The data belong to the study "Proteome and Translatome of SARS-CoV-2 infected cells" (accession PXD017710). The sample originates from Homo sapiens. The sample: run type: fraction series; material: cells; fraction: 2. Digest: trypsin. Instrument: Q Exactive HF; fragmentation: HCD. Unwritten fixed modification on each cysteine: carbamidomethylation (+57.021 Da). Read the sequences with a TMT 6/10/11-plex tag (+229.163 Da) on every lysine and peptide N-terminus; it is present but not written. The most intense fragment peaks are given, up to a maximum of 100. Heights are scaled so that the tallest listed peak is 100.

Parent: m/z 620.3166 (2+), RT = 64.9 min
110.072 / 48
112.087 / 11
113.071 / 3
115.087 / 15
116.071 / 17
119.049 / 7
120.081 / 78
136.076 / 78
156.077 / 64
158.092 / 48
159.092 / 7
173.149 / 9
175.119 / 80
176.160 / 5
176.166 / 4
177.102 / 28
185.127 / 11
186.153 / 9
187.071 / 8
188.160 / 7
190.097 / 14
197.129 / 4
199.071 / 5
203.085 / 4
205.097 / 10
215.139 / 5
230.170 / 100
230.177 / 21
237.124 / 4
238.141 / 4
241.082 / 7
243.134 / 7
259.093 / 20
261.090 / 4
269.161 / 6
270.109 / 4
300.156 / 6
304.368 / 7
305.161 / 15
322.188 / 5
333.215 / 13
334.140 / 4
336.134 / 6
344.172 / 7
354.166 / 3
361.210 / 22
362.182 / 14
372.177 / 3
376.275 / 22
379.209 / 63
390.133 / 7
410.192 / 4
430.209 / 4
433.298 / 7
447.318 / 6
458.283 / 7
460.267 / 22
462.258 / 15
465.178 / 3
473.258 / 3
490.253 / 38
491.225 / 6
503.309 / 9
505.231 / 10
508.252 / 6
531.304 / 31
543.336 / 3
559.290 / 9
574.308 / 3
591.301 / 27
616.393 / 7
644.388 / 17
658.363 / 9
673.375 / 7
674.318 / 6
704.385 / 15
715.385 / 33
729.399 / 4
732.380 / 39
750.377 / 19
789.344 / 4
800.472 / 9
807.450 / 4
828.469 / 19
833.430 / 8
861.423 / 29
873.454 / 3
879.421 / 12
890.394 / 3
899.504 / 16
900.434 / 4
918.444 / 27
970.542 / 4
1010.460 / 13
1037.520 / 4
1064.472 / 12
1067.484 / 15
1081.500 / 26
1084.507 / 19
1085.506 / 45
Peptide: MEEIEGFR, firm
PTMs: only the fixed ones | Theoretical neutral mass: 1238.6168 Da | Explained intensity: 45% | Bond coverage: 6 of 7 | Source protein: Probable ATP-dependent RNA helicase DDX56 (DDX56, Q9NY93) | Residues: 420-427 | Neutral mass: 1238.619 Da | Residues the ladder does not order: E3-I4
Ion assignments: 112.087 imm. R-NH3, 120.081 imm. F, 158.092 y1-NH3, 175.119 y1, 230.170 tag ion, 300.156 IEG internal, 305.161 y2-NH3, 322.188 y2, 333.215 a1, 334.140 EGF internal, 354.166 EEI-H2O internal, 361.210 b1, 362.182 y3-NH3, 372.177 EEI internal, 379.209 y3, 462.258 a2, 490.253 b2, 491.225 y4-NH3, 508.252 y4, 591.301 a3, 704.385 a4, 732.380 b4, 750.377 y6, 833.430 a5, 861.423 b5, 879.421 y7, 900.434 b6-H2O, 918.444 b6